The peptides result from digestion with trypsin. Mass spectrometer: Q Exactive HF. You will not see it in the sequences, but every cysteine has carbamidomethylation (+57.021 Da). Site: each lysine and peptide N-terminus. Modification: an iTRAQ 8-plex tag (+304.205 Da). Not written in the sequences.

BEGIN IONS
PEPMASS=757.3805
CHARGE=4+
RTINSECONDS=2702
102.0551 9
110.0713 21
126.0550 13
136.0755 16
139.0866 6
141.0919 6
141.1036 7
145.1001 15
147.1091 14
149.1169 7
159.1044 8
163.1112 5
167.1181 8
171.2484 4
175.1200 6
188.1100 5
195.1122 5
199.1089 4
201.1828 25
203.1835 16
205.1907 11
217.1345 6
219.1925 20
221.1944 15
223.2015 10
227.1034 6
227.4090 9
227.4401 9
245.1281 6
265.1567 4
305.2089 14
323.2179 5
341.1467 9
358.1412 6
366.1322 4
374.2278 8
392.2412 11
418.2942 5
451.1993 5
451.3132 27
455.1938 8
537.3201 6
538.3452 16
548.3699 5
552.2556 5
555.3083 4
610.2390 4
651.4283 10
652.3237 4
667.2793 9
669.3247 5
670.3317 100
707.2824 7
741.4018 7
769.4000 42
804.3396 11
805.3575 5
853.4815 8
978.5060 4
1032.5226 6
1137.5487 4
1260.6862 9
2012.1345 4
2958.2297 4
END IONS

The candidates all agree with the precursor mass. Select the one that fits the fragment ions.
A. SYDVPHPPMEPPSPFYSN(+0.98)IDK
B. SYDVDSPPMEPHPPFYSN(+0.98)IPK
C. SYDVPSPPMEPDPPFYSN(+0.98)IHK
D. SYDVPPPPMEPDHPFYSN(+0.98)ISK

Candidate D: SYDVPPPPMEPDHPFYSN(+0.98)ISK. Matched b and y ions per candidate: 5 for A, 6 for B, 5 for C and 9 for D.

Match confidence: good, 95%
Peak labels: y1 (451.3132) | y2 (538.3452) | y3 (651.4283) | y5 (853.4815) | y8 (1260.6862) | b1 (392.2412) | b2 (555.3083) | b3 (670.3317) | b4 (769.4000) | b3-H2O (652.3237) | a4 (741.4018) | internal-PP-CO (167.1181) | internal-PP (195.1122) | internal-EP (227.1034) | internal-PF (245.1281) | internal-PME (358.1412) | internal-PPME (455.1938) | imm. E (102.0551) | imm. H (110.0713) | imm. Y (136.0755) | cleaved tag (305.2089)